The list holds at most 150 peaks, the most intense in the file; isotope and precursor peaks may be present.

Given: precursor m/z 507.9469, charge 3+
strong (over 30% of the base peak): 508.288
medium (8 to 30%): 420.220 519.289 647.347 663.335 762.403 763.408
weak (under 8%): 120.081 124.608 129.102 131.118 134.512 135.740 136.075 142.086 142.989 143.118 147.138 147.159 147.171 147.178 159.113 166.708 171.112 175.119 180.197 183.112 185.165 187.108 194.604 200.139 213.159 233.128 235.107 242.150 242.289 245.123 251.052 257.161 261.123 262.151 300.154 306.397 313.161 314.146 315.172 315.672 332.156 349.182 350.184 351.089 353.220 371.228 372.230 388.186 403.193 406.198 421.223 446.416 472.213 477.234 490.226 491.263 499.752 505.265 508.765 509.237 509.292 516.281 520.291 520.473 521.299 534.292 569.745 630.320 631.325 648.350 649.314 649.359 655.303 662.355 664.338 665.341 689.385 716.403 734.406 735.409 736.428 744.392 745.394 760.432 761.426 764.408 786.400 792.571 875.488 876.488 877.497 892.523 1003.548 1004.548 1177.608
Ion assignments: y1 = 175.119; y2 = 262.151; y3 = 349.182; y4 = 420.220; y5 = 519.289; y6 = 647.347; y7 = 760.432; b3 = 371.228; b4 = 534.292; b5 = 663.335; b6 = 762.403; b7 = 875.488; b8 = 1003.548; y2-NH3 = 245.123; y3-NH3 = 332.156; y4-NH3 = 403.193; y6-NH3 = 630.320; y6-H2O^2+ = 315.172; b3-H2O = 353.220; b4-H2O = 516.281; b6-H2O = 744.392; a1 = 159.113; a6 = 734.406; int VA-CO = 143.118; int VA = 171.112; int VL-CO = 185.165; int VL = 213.159; int LQ = 242.150; int IYE-H2O = 388.186; int IYE = 406.198; int AIYE = 477.234; int IYEV = 505.265; Imm-Y = 136.075; y6-H2O^2+ 13C = 315.672; y3 13C = 350.184; b3 13C = 372.230; y4 13C = 421.223; y5 13C = 520.291; y5 13C2 = 521.299; y6-NH3 13C = 631.325; y6 13C = 648.350; y6 13C2 = 649.359; b5 13C = 664.338; b5 13C2 = 665.341; a6 13C = 735.409; b6-H2O 13C = 745.394; b6 13C = 763.408; b6 13C2 = 764.408; b7 13C = 876.488; b7 13C2 = 877.497; b8 13C = 1004.548
Top candidate: K(+58.01)AIYEVLQVASSR
Match probability: 0.55
Could also be: none
Neutral mass: 1520.819 Da

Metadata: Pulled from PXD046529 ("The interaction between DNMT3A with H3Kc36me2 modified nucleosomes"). The sample was sourced from Homo sapiens. Sample details: material: recombinant DNMT3A1 (1-427) in complex with H3Kc36me2 nucleosomes; treatment: EDC/sulfo-NHS cross-linking; extract: gel bands above DNMT3A1 1-427, tryptic digest. The digesting enzyme was trypsin. Spectra from Orbitrap Fusion Lumos.